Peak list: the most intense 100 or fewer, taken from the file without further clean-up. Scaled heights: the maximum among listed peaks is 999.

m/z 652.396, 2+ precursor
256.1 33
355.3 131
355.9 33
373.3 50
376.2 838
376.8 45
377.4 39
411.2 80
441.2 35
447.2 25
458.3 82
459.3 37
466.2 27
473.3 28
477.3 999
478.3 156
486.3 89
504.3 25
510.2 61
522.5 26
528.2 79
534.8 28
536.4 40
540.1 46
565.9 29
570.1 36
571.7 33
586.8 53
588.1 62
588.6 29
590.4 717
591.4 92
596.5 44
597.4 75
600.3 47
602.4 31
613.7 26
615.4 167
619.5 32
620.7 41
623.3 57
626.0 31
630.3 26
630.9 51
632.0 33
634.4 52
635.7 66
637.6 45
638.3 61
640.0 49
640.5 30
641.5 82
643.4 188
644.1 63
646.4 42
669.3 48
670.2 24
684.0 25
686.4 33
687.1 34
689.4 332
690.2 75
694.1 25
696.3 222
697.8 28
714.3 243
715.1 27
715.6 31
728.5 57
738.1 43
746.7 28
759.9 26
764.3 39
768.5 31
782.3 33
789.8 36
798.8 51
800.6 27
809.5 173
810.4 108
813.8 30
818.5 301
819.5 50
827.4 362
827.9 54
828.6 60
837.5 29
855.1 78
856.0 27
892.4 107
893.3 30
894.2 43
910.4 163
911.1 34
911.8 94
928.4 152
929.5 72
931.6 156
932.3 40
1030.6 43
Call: WSVIEVITK(+229.16)
Conf.: near certain, 99%
PTMs: a TMT 6/10/11-plex tag on K9; Calculated monoisotopic mass: 1302.7750 Da; Matched intensity: 66%; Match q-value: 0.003; Neutral mass: 1302.777 Da
Peak labels: 376.2 y1, 477.3 y2, 590.4 y3, 689.4 y4, 818.5 y5, 931.6 y6, 1030.6 y7, 373.3 b3, 486.3 b4, 615.4 b5, 714.3 b6, 827.4 b7, 928.4 b8, 256.1 b2-H2O, 355.3 b3-H2O, 597.4 b5-H2O, 696.3 b6-H2O, 809.5 b7-H2O, 910.4 b8-H2O, 458.3 a4, 643.4 prec-H2O++, 478.3 y2 13C, 591.4 y3 13C, 690.2 y4 13C, 810.4 b7-H2O 13C, 819.5 y5 13C, 929.5 b8 13C

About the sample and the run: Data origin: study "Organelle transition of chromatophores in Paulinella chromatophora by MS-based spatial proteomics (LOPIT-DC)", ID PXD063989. The sample analysed here came from Paulinella chromatophora. Spatial proteomics (LOPIT-DC) of the amoeba Paulinella chromatophora to map protein localisation, including the recently acquired photosynthetic chromatophore organelle. Four independent cultures were lysed and fractionated by differential ultracentrifugation into 10 fractions plus whole cell lysate, which were TMT-labelled and pooled per replicate. Sample conditions: material: cells; channels: 10 differential centrifugation fractions plus whole cell lysate. The peptides come from proteins digested with trypsin. Instrument: Orbitrap Fusion Lumos; fragmentation: CID. Fragment m/z values are accurate only to about 0.5.